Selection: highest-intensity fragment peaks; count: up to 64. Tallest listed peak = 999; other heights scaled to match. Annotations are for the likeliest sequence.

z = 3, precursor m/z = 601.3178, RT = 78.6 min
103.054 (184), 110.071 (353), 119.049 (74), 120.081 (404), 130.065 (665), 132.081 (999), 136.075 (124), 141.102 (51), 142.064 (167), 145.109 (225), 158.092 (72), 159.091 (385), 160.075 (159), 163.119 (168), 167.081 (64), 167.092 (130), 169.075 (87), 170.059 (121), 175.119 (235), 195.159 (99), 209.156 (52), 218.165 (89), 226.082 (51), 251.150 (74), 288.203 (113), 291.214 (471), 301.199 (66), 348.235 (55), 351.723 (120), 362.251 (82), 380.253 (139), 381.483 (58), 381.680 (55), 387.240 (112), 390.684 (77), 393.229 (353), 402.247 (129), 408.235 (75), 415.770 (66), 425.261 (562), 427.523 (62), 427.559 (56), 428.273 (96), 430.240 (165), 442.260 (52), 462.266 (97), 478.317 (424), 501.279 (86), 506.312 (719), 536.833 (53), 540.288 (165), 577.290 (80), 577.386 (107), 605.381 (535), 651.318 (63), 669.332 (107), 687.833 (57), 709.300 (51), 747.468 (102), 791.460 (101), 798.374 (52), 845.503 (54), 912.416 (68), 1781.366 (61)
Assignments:
y1	175.119
y2	288.203
y3	425.261
y4	540.288
y5	669.332
y6	798.374
y7	912.416
b2	393.229
b3	506.312
b4	605.381
b5	791.460
y1-NH3	158.092
y3-NH3	408.235
y5-H2O	651.318
y6-H2O^2+	390.684
a1	218.165
a3	478.317
a4	577.386
int. HL	251.150
imm H	110.071
imm F	120.081
imm W	159.091
intact tag	145.109
Putative peptide: [iTRAQ4plex]-TFLVWVNEEDHLR
Match confidence: 0.99
Other candidates: none
Modifications: an iTRAQ 4-plex tag on the N-terminus; Chemical formula: C80[13C]3H124N21[15N]O23; Calculated monoisotopic mass: 1800.9281 Da; Precursor error: +1.9 ppm; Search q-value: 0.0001; Protein match: Creatine kinase B-type (CKB, P12277); Position in protein: 224-236; Protein's organism: Homo sapiens; Observed mass: 1800.932 Da; Residues the ladder does not order: T1-F2

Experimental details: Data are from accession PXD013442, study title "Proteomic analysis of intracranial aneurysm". Sample source (organism): Homo sapiens. Pooled tissue disrupted in liquid nitrogen, lysed in 0.5% SDS/100 mM TEAB, BCA assay; serum pooled and depleted with MARS-14 column; iTRAQ labelling; LC-MS/MS on LTQ Orbitrap. Cleaved with trypsin. MS instrument: LTQ Orbitrap | fragmentation: HCD.